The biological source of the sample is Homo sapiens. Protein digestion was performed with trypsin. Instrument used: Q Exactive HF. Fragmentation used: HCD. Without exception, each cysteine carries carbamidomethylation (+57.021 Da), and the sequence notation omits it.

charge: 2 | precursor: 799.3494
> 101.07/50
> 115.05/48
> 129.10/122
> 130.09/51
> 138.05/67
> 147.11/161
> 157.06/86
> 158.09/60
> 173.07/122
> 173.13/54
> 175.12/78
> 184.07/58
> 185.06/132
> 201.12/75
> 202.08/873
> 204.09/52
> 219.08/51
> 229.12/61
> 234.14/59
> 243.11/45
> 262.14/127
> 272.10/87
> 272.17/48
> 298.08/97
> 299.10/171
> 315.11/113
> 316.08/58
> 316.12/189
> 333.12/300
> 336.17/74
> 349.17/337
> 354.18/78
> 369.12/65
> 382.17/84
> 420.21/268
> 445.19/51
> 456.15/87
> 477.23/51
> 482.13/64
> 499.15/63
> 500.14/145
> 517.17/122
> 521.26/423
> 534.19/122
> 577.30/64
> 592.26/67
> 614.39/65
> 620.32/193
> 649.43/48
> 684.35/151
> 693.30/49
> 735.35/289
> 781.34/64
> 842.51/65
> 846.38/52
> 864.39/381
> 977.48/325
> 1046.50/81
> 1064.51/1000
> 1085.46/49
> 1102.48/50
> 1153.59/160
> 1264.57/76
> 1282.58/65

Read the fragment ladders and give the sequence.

The neutral mass calculated from the precursor m/z 799.3494 and charge 2+ is 1596.684 Da.

Starting from water plus a proton (19.018), the y series reads from the C-terminus:
y1 147.11: +128.09 = K
y2 262.14: +115.03 = D
y3 349.17: +87.03 = S
y4 420.21: +71.04 = A
y5 521.26: +101.05 = T
y6 620.32: +99.06 = V
y7 735.35: +115.03 = D
y8 864.39: +129.04 = E
y9 977.48: +113.09 = L/I
y10 1064.51: +87.03 = S
y? 1282.58: +218.07 = a gap that fits A + M(+15.99), or M + S (order open)
Beyond the last y ion, up to the whole peptide (MH+): 315.11 = a gap that fits E + W (order open)

The b-ion series, read from the N-terminus, with a start of 1.007 (one proton):
b2 202.08: +201.07 = a gap that fits N + S (order open)
b3 316.12: +114.04 = N
b? 534.19: +218.07 = a gap that fits A + M(+15.99), or M + S (order open)

Putting the steps together: [201.07 Da]N[218.07 Da]SLEDVTASDK. This is not a full sequence. Mass does not tell L from I, so L stands for either.

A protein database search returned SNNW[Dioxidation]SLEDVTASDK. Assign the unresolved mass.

201.07 = SN (calculated 201.075)
218.07 = W[Dioxidation] (calculated 218.069)
Its calculated mass is 1596.690 Da, and the precursor gives 1596.684.

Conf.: fairly confident
What each peak is: {"147.11": "y1", "262.14": "y2", "349.17": "y3", "420.21": "y4", "521.26": "y5", "620.32": "y6", "735.35": "y7", "864.39": "y8", "977.48": "y9", "1064.51": "y10", "1282.58": "y11", "202.08": "b2", "316.12": "b3", "534.19": "b4", "129.10": "y1-H2O", "130.09": "y1-NH3", "846.38": "y8-H2O", "1046.50": "y10-H2O", "1264.57": "y11-H2O", "184.07": "b2-H2O", "185.06": "b2-NH3", "299.10": "b3-NH3", "517.17": "b4-NH3", "333.12": "int. NW[Dioxidation]", "445.19": "int. SLED"}